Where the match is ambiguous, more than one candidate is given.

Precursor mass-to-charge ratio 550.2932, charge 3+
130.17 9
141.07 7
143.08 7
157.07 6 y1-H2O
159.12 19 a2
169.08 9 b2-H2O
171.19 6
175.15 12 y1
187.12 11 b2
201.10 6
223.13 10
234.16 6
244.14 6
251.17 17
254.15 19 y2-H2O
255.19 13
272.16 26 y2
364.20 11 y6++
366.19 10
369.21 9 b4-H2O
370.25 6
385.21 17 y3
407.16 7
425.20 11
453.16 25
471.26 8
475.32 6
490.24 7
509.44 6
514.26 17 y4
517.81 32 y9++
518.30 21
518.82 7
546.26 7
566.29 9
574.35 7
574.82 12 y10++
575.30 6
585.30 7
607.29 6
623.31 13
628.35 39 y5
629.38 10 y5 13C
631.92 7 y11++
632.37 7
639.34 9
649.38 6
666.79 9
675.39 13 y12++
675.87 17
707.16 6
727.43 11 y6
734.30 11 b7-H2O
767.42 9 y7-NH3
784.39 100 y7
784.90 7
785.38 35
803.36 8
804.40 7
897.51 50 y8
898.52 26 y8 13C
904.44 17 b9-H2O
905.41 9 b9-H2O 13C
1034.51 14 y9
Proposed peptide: EGISDIHLGVNEIPR
Reliability: 0.99
Alternatives: none
Explained intensity: 59% | Bonds covered: 13 of 14 | Source protein: Twitching motility protein (Tery_4672, Q10VT4) | Position in protein: 91-105 | Organism: Trichodesmium erythraeum | Observed mass: 1647.858 Da | Order not fixed by the main ion series: E1-G2

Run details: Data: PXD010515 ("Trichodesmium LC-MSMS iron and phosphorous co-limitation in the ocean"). The sample comes from Trichodesmium erythraeum IMS101. Experimental condition: strain: IMS101. Enzyme: trypsin. Tandem mass spectra were obtained on Orbitrap Fusion. Fragment tolerance: 0.5 m/z.